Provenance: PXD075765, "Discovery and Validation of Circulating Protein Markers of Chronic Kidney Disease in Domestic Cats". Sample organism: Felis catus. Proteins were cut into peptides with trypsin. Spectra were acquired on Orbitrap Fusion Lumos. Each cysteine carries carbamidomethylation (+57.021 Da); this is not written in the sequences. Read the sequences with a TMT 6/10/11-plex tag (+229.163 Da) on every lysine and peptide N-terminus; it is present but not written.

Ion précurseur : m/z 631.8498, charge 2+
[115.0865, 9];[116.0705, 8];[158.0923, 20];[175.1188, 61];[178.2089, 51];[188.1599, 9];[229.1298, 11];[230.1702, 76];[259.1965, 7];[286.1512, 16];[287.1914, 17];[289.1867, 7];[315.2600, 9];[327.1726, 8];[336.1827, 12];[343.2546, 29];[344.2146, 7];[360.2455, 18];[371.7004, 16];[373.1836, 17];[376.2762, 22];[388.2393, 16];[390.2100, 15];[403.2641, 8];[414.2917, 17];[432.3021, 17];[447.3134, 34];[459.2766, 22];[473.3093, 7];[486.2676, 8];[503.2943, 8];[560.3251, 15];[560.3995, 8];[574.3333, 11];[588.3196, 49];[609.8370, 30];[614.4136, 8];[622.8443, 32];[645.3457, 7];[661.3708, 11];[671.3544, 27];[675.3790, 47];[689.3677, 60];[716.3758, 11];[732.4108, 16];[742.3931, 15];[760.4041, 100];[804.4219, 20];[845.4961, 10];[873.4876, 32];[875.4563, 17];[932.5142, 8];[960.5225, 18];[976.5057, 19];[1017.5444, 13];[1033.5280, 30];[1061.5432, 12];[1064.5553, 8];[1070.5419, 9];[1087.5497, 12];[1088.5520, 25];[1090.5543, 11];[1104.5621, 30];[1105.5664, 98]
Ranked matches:
1) GTAETALSGAR (prob. 99%)
Molecular formula: C49[13C]4H92N15[15N]O19; Calculated mass: 1261.6829 Da; Mass error: +1.7 ppm; Matched intensity: 59%; Backbone bonds with an ion: 10 of 10; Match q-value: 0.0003; Protein: Coagulation factor XII (F12, A0ABI7YBM7); Position in protein: 227-237; Neutral mass: 1261.685 Da; Order not shown by the fragments: none
Peak assignments: {"158.09": "y1-NH3+", "175.12": "y1+", "229.13": "y2-NH3+", "230.17": "tag ion", "259.20": "a1+", "286.15": "y3-NH3+", "287.19": "b1+", "360.25": "a2+", "373.18": "y4-NH3+", "388.24": "b2+", "390.21": "y4+", "459.28": "b3+", "486.27": "y5-NH3+", "503.29": "y5+", "560.33": "a4+", "574.33": "y6+", "588.32": "b4+", "622.84": "precursor-H2O++", "661.37": "a5+", "671.35": "b5-H2O+", "675.38": "y7+", "689.37": "b5+", "732.41": "a6+", "742.39": "b6-H2O+", "760.40": "b6+", "804.42": "y8+", "845.50": "a7+", "873.49": "b7+", "875.46": "y9+", "960.52": "b8+", "976.51": "y10+", "1017.54": "b9+"}